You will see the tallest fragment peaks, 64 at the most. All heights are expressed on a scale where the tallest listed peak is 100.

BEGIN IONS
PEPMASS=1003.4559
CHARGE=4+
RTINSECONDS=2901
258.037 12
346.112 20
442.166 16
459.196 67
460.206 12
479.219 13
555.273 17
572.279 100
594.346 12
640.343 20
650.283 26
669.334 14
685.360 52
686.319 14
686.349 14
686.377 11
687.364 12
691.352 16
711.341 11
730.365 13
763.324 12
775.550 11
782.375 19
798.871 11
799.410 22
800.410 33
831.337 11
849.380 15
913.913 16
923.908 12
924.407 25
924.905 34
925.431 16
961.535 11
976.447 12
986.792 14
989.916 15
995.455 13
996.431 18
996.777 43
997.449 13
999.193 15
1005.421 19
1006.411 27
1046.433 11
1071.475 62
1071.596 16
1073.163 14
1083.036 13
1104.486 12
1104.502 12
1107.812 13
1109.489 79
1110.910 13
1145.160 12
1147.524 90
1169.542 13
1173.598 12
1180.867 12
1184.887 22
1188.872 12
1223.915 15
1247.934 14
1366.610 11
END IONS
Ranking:
  NC[Carbamidomethyl]AILINPQGPFSQC[Carbamidomethyl]HQVVPPQSSFASC[Carbamidomethyl]VHGQC[Carbamidomethyl]GTK - good, 90%
Explained intensity: 51%; Bonds covered: 10 of 35; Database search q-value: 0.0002; Stretches of unproven order: N1-A3, P8-Q9, G10-V19, P20-Q22, S23-S27, C28-H30, G31-K36
Peak assignments: b3 = 346.11; b4-NH3 = 442.17; b4 = 459.20; b5 = 572.28; y6 = 650.28; b6 = 685.36; y14²⁺ = 763.32; b7-NH3 = 782.38; b7 = 799.41; y17²⁺ = 924.41; y17²⁺ 13C = 924.91; y27³⁺ = 996.43; parent-NH3⁴⁺ = 999.19; y9 = 1046.43; y29³⁺ = 1071.48; y30³⁺ = 1109.49; y21-NH3²⁺ = 1147.52; y32³⁺ = 1184.89

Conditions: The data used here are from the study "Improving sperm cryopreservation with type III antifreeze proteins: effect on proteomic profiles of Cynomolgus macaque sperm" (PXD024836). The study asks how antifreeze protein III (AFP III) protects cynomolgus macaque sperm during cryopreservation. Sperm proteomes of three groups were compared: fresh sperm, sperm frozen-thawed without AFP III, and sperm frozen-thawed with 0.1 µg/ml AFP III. The sample: organism: Macaca fascicularis; material: sperm. Digest: trypsin. For these measurements the instrument was timsTOF Pro.